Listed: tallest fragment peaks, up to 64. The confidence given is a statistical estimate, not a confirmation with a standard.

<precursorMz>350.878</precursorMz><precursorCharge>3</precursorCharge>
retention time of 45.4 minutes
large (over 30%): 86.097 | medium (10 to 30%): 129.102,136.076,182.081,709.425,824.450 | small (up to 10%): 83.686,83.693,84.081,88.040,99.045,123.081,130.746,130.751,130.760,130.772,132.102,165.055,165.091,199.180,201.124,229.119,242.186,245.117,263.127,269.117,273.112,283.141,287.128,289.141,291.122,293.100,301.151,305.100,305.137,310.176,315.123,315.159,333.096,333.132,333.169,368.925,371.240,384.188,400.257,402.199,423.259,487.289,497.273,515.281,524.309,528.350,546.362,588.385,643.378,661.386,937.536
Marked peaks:
y1+ +Y	182.08
y2+ +K	310.18
y3+ +L	423.26
y4+ +T	524.31
y6+ +GK	709.43
y7+ +D	824.45
y8+ +I	937.54
a2+	199.18
int ID-CO	201.12
int ID	229.12
int LK	242.19
int DGK	301.15
int GKTL	400.26
int DGKT	402.20
immonium K-NH3	84.08
immonium L/I	86.10
immonium D	88.04
immonium Y	136.08
Proposed sequence: IIDGKTLKY
Estimated probability: 99%
Modifications: none
Formula: C49H83N11O14
Theoretical neutral mass: 1049.6121 Da
Protein match: Phospholipid-transporting ATPase IA (ATP8A1, Q9Y2Q0)
Taxon: Homo sapiens
Measured neutral mass: 1049.612 Da

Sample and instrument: Species of origin: Homo sapiens. Experimental condition: material: leukemic blasts; clinical group: acute myeloid leukemia; extract: MHC class I peptides. Undigested sample; no protease applied. Mass spectrometer used: Q Exactive HF.